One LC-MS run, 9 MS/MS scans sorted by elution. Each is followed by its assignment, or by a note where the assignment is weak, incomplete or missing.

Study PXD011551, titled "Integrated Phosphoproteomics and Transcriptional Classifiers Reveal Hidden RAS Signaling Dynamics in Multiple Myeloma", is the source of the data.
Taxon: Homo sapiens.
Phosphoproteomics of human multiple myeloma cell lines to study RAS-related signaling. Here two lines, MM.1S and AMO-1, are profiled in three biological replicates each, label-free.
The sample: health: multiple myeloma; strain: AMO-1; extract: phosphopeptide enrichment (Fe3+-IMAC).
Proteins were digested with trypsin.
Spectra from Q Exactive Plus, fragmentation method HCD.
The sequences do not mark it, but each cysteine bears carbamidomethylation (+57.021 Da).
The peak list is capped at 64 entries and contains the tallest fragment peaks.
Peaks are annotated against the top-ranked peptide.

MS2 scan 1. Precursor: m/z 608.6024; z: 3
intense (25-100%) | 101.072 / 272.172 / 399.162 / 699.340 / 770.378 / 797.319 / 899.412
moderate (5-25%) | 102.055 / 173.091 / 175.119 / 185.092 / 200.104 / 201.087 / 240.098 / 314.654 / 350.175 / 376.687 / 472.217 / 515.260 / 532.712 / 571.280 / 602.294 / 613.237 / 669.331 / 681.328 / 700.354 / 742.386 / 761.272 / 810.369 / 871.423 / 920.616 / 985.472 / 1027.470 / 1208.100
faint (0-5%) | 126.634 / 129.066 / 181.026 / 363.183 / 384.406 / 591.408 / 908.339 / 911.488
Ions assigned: 175.119: y1, 272.172: y2, 613.237: y5, 797.319: y7, 399.162: y7++, 472.217: b4, 571.280: b5, 699.340: b6, 350.175: b6++, 770.378: b7, 899.412: b8, 1027.470: b9, 515.260: y5-H3PO4, 602.294: y6-H3PO4, 908.339: y8-NH3, 810.369: y14-H2O++, 681.328: b6-H2O, 376.687: b7-H2O++, 742.386: a7, 871.423: a8, 173.091: internal AE-CO, 185.092: internal PS, 200.104: internal QA, 201.087: internal AE, 101.072: imm(Q), 102.055: imm(E)
Candidates, best first:
1. ADREVQAEQPSSSS(ph)PR, probable
2. ADREVQAEQPSSS(ph)SPR, outside chance
Localization is not certain.
Molecular formula: C69H115N24O32P; Matched intensity: 84%; From protein: RNA-binding motif protein, X-linked 2 (RBMX2, Q9Y388)

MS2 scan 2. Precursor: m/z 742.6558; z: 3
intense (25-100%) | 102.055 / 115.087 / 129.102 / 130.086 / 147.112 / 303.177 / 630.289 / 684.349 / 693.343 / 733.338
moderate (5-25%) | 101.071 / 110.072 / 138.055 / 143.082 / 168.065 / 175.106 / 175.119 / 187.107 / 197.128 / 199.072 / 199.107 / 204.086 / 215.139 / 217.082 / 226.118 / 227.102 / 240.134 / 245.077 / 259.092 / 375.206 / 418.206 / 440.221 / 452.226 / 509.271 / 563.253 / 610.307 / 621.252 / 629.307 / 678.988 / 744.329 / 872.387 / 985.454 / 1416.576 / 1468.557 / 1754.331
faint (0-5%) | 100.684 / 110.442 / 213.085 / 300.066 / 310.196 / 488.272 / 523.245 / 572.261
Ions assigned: 175.119: y1, 303.177: y3, 418.206: y4, 630.289: y6, 744.329: y7, 872.387: y8, 621.252: b10++, 572.261: b10-H3PO4++, 101.071: imm(Q), 102.055: imm(E)
Candidates, best first:
1. KPM(ox)KTS(ph)PEMDIQNPDDGAR, favoured
2. KPMKT(ph)SPEM(ox)DIQNPDDGAR, outside chance
3. KPM(ox)KT(ph)SPEMDIQNPDDGAR, outside chance
Localization is not certain.
From protein: Proliferation marker protein Ki-67 (MKI67, P46013)

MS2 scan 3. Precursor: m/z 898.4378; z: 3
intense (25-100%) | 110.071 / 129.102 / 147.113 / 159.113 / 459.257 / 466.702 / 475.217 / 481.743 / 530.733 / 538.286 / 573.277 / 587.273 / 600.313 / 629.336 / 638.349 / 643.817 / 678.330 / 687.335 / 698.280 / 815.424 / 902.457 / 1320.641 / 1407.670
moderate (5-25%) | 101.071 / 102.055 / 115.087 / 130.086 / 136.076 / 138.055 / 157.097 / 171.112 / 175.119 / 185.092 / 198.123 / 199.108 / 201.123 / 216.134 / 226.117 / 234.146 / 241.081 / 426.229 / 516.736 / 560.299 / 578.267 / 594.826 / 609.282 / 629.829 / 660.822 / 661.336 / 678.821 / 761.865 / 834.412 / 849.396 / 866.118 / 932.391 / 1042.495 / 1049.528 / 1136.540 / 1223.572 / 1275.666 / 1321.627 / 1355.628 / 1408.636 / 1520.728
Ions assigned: 147.113: y1, 459.257: y4, 560.299: y5, 815.424: y8, 902.457: y9, 1049.528: y10, 1136.540: y11, 1223.572: y12, 1320.641: y13, 660.822: y13++, 1407.670: y14, 698.280: b6, 932.391: b8, 466.702: b8++, 530.733: b9++, 587.273: b10++, 643.817: b11++, 687.335: b12++, 129.102: y1-H2O, 130.086: y1-NH3, 600.313: b6-H3PO4, 834.412: b8-H3PO4, 481.743: b9-H3PO4++, 538.286: b10-H3PO4++, 578.267: b10-H2O++, 594.826: b11-H3PO4++, 1275.666: b12-H3PO4, 1355.628: b12-H2O, 638.349: b12-H3PO4++, 678.330: b12-H2O++, 678.821: b12-NH3++, 157.097: internal SP-CO, 171.112: internal TP-CO, 185.092: internal SP, 199.108: internal TP, 201.123: internal LS, 101.071: imm(Q), 110.071: imm(H)
Candidates, best first:
1. S(ph)VSTRSPHQLLSPSSFSPSATPSQK, uncertain
2. SVSTRS(ph)PHQLLSPSSFSPSATPSQK, outside chance
3. SVS(ph)TRSPHQLLSPSSFSPSATPSQK, outside chance
4. SVST(ph)RSPHQLLSPSSFSPSATPSQK, outside chance
Localization is not certain.
From protein: DNA polymerase alpha subunit B (POLA2, Q14181)

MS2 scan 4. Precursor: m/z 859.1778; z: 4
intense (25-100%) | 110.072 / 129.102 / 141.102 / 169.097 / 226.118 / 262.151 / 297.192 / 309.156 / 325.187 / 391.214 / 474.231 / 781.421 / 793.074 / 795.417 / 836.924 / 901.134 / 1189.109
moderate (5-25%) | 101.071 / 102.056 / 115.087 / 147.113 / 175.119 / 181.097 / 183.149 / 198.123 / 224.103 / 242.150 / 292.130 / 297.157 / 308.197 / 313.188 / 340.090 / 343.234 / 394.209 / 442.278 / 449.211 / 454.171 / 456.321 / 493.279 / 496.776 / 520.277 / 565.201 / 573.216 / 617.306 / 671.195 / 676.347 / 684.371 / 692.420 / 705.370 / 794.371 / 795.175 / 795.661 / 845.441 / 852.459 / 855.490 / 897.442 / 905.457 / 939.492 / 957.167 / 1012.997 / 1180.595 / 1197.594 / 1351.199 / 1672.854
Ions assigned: 175.119: y1, 442.278: y4, 692.420: y6, 855.490: y7, 496.776: y8++, 1672.854: y14, 836.924: y14++, 905.457: y15++, 1012.997: y17++, 1189.109: y21++, 793.074: y21+++, 1351.199: y25++, 901.134: y25+++, 957.167: y27+++, 340.090: b3, 565.201: b5, 1180.595: y21-NH3++, 226.118: internal PAG, 297.157: internal QPA, 325.187: internal PAGV, 394.209: internal PQPA, 493.279: internal PAPAGV, 101.071: imm(Q), 102.056: imm(E), 110.072: imm(H)
Candidates, best first:
1. AST(ph)PQPAPAGVPALASQHPPEEEVHYHLPVAR, uncertain
2. AS(ph)TPQPAPAGVPALASQHPPEEEVHYHLPVAR, outside chance
Localization is not certain.
From protein: Msx2-interacting protein (SPEN, Q96T58)

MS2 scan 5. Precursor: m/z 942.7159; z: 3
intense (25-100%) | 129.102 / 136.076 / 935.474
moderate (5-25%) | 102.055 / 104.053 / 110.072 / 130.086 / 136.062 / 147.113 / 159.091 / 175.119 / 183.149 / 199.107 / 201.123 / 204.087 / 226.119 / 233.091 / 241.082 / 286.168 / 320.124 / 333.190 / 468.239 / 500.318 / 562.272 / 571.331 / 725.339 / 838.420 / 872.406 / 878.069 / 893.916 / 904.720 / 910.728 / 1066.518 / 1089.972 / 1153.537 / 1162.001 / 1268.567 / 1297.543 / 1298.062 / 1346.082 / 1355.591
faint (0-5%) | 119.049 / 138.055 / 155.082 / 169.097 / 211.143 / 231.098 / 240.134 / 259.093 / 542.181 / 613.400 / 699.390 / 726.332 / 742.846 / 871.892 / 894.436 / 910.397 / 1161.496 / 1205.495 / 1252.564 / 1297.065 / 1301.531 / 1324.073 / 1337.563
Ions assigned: 175.119: y1, 562.272: y4, 725.339: y5, 838.420: y6, 935.474: y7, 468.239: y7++, 1066.518: y8, 1153.537: y9, 1268.567: y10, 1355.591: y11, 1161.496: y20++, 233.091: b2-H3PO4, 320.124: b3-H3PO4, 183.149: internal PL-CO, 211.143: internal PL, 231.098: internal EE-CO, 241.082: internal EE-H2O, 259.093: internal EE, 102.055: imm(E), 104.053: imm(M), 136.076: imm(Y), 159.091: imm(W), 1162.001: y20++ 13C
Candidates, best first:
1. YS(ph)SSSGGSYEEEKSDSMPLYSNWR, favoured
2. YSS(ph)SSGGSYEEEKSDSMPLYSNWR, outside chance
3. YSSS(ph)SGGSYEEEKSDSMPLYSNWR, outside chance
Localization is not certain.
From protein: Protein furry homolog-like (FRYL, O94915)

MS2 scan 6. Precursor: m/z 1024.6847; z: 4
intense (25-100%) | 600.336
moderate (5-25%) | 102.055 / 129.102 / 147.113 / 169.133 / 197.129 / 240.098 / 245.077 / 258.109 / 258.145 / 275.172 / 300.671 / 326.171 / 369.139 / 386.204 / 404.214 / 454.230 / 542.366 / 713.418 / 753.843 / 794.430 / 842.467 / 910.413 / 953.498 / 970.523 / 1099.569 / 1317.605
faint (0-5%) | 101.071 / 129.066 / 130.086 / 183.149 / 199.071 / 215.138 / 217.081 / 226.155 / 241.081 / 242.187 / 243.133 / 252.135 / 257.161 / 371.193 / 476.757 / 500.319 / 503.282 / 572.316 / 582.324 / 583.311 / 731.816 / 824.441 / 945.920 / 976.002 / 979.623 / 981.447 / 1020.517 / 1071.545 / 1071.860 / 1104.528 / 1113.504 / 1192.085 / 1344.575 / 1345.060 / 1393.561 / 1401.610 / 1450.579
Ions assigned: 147.113: y1, 275.172: y2, 404.214: y3, 503.282: y4, 600.336: y5, 300.671: y5++, 713.418: y6, 842.467: y7, 970.523: y8, 1099.569: y9, 242.187: b2, 794.430: b7, 1020.517: b9, 753.843: b13++, 910.413: b16++, 945.920: b17++, 981.447: b18++, 129.102: y1-H2O, 130.086: y1-NH3, 257.161: y2-H2O, 258.145: y2-NH3, 386.204: y3-H2O, 582.324: y5-H2O, 583.311: y5-NH3, 953.498: y8-NH3, 476.757: y8-H2O++, 1393.561: b25-H3PO4++, 169.133: internal PV-CO, 197.129: internal PV, 199.071: internal SE-H2O, 215.138: internal EI-CO, 217.081: internal SE, 240.098: internal EQ-H2O, 243.133: internal EI, 258.109: internal EQ, 326.171: internal PVE, 371.193: internal IEQ, 454.230: internal PVEQ, 101.071: imm(Q), 102.055: imm(E)
Candidates, best first:
1. LKNGFPHPEPDCNPSEAASEES(ph)NS(ph)EIEQEIPVEQK, uncertain
2. LKNGFPHPEPDCNPSEAAS(ph)EES(ph)NSEIEQEIPVEQK, outside chance
3. LKNGFPHPEPDCNPSEAAS(ph)EESNS(ph)EIEQEIPVEQK, outside chance
Localization is not certain.
From protein: Nucleolar RNA helicase 2 (DDX21, Q9NR30)

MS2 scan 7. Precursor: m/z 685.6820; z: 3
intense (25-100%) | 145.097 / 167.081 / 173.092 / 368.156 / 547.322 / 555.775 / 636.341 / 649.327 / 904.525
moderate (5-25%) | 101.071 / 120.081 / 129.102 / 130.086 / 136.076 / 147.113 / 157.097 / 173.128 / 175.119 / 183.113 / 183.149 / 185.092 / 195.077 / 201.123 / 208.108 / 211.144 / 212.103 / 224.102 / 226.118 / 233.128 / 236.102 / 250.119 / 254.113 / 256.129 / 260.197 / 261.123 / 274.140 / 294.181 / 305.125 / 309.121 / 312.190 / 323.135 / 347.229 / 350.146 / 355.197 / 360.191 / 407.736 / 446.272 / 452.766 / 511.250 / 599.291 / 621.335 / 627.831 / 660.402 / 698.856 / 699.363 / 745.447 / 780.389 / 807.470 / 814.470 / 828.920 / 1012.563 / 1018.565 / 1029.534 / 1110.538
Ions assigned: 147.113: y1, 260.197: y2, 347.229: y3, 745.447: y7, 1110.538: y10, 555.775: y10++, 599.291: y11++, 173.092: b2, 274.140: b3, 129.102: y1-H2O, 130.086: y1-NH3, 814.470: y8-H3PO4, 407.736: y8-H3PO4++, 1012.563: y10-H3PO4, 256.129: b3-H2O, 355.197: b4-H2O, 145.097: a2, 294.181: internal PLT-H2O, 312.190: internal PLT
Candidates, best first:
1. TATVSSPLTSPTS(ph)PSTLSLK, probable
Molecular formula: C85H148N21O35P; Matched intensity: 31%; From protein: Bridging integrator 2 (BIN2, Q9UBW5)

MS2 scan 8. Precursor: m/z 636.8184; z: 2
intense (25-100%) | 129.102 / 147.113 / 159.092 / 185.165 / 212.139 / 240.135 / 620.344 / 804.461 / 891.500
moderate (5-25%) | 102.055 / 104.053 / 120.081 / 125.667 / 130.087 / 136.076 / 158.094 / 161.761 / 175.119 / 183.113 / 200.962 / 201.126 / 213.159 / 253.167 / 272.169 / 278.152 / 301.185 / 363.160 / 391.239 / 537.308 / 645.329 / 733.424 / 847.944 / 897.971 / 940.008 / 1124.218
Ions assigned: 147.113: y1, 278.152: y2, 391.239: y3, 620.344: y5, 733.424: y6, 804.461: y7, 891.500: y8, 129.102: y1-H2O, 130.087: y1-NH3, 537.308: y10-H3PO4++, 104.053: imm(M)
Candidates, best first:
1. TS(ph)LSALTQLMK, probable
2. T(ph)SLSALTQLMK, outside chance
Localization is not certain.
Molecular formula: C51H94N13O20PS; Matched intensity: 41%; From protein: Syntaxin-binding protein 3 (STXBP3, O00186)

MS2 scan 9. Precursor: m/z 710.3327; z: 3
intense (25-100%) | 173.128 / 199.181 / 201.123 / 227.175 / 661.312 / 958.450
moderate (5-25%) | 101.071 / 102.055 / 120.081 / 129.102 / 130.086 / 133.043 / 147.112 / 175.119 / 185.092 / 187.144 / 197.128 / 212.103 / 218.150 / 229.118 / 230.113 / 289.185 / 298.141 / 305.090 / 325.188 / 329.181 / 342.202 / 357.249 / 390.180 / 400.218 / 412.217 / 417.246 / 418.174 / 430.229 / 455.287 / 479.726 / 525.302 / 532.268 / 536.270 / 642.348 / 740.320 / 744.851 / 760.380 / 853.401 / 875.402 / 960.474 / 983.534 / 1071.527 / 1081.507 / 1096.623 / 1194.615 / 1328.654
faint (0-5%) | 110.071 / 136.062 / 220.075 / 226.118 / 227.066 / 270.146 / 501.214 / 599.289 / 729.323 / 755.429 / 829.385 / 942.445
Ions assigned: 147.112: y1, 218.150: y2, 289.185: y3, 417.246: y4, 532.268: y5, 661.312: y6, 760.380: y7, 875.402: y8, 201.123: b2, 329.181: b3, 430.229: b4, 960.474: b9, 129.102: y1-H2O, 130.086: y1-NH3, 400.218: y4-NH3, 958.450: y9-H3PO4, 479.726: y9-H3PO4++, 1071.527: y10-H3PO4, 536.270: y10-H3PO4++, 1328.654: y13-H3PO4, 744.851: y14-H3PO4++, 412.217: b4-H2O, 525.302: b5-H2O, 829.385: b8-H2O, 173.128: a2, 199.181: internal LL-CO, 212.103: internal QT-H2O, 227.175: internal LL, 229.118: internal VE, 230.113: internal QT, 305.090: internal CSG, 418.174: internal ICSG, 101.071: imm(Q), 102.055: imm(E), 133.043: imm(C(cam))
Candidates, best first:
1. SIQTICSGLLT(ph)DVEDQAAK, secure
Molecular formula: C85H146N23O36PS; Matched intensity: 75%; From protein: Lysine-specific demethylase RSBN1L (RSBN1L, Q6PCB5)